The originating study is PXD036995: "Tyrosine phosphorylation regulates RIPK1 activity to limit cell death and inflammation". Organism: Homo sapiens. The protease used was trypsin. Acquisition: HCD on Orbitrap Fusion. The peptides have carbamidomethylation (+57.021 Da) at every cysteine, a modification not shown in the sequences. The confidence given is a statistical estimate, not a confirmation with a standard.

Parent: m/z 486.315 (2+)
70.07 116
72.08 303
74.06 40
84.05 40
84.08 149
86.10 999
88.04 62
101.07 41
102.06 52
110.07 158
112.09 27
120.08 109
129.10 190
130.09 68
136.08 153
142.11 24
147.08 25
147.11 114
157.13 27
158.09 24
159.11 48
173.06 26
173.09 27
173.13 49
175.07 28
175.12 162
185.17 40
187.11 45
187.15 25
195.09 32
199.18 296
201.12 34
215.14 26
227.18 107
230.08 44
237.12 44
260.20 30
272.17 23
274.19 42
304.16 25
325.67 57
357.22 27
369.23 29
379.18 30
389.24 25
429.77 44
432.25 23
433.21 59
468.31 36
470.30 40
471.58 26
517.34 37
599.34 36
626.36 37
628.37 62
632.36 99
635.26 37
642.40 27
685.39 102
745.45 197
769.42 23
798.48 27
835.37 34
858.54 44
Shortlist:
#1 LLLDKIEK (near certain, 98%)
PTMs: none
Calculated mass: 970.6063 Da
Cleavages seen: 6 of 7
Measured neutral mass: 970.615 Da
Fragment assignments: 84.05: imm(E-H2O), 84.08: imm(K-NH3), 86.10: imm(L/I), 88.04: imm(D), 102.06: imm(E), 129.10: y1-H2O, 130.09: y1-NH3, 147.11: y1, 199.18: a2, 227.18: b2, 357.22: internal LDK, 389.24: y3, 429.77: y7++, 470.30: internal LLDK, 517.34: y4, 632.36: y5, 745.45: y6, 858.54: y7